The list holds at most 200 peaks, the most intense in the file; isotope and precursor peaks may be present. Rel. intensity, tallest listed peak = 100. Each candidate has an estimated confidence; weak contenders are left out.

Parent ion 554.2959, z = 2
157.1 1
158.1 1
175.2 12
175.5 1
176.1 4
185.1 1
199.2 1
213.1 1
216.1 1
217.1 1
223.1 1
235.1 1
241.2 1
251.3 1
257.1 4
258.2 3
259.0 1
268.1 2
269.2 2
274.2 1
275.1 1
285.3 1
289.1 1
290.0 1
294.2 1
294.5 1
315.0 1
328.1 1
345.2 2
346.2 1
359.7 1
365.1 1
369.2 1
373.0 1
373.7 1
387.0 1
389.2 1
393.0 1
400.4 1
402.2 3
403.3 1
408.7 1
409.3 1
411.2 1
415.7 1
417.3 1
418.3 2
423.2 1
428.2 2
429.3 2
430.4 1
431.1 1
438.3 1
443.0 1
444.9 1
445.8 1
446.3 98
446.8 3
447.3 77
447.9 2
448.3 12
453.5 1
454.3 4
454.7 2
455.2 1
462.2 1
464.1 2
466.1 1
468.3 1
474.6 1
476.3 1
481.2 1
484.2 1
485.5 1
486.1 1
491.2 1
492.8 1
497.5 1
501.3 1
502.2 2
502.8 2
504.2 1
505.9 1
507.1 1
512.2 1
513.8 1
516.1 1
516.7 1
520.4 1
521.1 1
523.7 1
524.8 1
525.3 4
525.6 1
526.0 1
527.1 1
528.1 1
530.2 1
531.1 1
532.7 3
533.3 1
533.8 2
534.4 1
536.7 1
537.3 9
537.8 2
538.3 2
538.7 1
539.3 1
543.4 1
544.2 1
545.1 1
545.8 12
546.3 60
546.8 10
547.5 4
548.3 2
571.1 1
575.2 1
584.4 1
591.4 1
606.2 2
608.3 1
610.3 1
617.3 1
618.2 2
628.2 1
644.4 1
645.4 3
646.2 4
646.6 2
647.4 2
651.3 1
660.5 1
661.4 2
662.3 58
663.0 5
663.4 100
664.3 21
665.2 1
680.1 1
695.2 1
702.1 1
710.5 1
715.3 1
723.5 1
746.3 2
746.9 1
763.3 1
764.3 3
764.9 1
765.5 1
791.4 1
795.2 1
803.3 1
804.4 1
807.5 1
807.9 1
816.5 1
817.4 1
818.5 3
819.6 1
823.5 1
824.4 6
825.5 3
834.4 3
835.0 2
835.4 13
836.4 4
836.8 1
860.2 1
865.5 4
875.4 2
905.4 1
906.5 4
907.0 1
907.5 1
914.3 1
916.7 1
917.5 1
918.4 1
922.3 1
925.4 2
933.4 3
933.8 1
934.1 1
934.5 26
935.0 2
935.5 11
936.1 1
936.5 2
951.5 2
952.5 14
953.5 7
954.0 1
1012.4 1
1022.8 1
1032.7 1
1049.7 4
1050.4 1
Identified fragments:
175.2,y1 +R
446.3,y4 +TAV
951.5,y8
662.3,b5
834.4,b7 +TA
934.5,y8-NH3
645.4,b5-NH3
Proposed peptide: RQYVDTAVR
Posterior probability: 0.99
From protein: 40S ribosomal protein S3 (AB1Y20_010291, A0AB34K8H5); Residues: 165-173; Order not shown by the fragments: Q2-D5, T6-A7

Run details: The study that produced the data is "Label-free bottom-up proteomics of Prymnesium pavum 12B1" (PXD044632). Source species: Prymnesium parvum. Experimental condition: strain: 12B1; material: lyophilized cell pellet; extract: tryptic peptides (urea/SDS lysate). Digested with trypsin. Data were collected with CID fragmentation on Orbitrap Fusion. Low-resolution MS/MS; allow 0.5 m/z on fragment masses.